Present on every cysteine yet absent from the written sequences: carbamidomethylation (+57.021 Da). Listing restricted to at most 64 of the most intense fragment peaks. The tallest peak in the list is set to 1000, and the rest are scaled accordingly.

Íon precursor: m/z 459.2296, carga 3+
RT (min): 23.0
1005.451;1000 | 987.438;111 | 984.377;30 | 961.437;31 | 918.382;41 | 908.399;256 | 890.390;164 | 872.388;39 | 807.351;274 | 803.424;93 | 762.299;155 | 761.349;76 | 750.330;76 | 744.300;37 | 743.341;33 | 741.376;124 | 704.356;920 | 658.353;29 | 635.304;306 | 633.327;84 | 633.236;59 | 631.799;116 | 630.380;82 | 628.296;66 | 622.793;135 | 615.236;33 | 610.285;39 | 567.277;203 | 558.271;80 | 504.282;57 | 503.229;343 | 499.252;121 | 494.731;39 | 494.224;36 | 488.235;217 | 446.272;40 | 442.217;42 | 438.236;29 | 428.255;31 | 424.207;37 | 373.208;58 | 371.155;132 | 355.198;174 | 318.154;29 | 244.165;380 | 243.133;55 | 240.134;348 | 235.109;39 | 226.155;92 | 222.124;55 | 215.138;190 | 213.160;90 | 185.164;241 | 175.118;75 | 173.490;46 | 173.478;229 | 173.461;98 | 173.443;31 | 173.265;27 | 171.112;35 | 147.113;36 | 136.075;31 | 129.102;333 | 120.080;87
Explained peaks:
* 147.113 = y1
* 244.165 = y2
* 373.208 = y3
* 488.235 = y4
* 635.304 = y5
* 318.154 = y5²⁺
* 750.330 = y6
* 807.351 = y7
* 908.399 = y8
* 1005.451 = y9
* 503.229 = y9²⁺
* 567.277 = y10²⁺
* 631.799 = y11²⁺
* 243.133 = b2
* 741.376 = b7
* 129.102 = y1-H2O
* 226.155 = y2-H2O
* 355.198 = y3-H2O
* 890.390 = y8-H2O
* 987.438 = y9-H2O
* 494.224 = y9-H2O²⁺
* 558.271 = y10-H2O²⁺
* 622.793 = y11-H2O²⁺
* 215.138 = a2
* 371.155 = int. PTGD
* 120.080 = imm(F)
Rank 1: LEKPTGDFDEPK (prob. 0.99)
Modified residues: none
Elemental formula: C61H94N14O22
Calculated monoisotopic mass: 1374.6667 Da
Error: +0.2 ppm
Intensity explained: 58%
Bonds covered: 11 of 11
Neutral mass: 1374.667 Da

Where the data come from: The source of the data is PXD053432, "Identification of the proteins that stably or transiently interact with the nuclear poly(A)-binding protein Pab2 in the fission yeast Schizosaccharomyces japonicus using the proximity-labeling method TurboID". Organism: Schizosaccharomyces japonicus. Sample conditions: material: vegetative cells; genotype: Pab2-TurboID fusion; treatment: bait: Pab2-TurboID proximity labeling; extract: streptavidin enrichment of biotinylated proteins. Protease used: trypsin. Acquired on Orbitrap Fusion with HCD.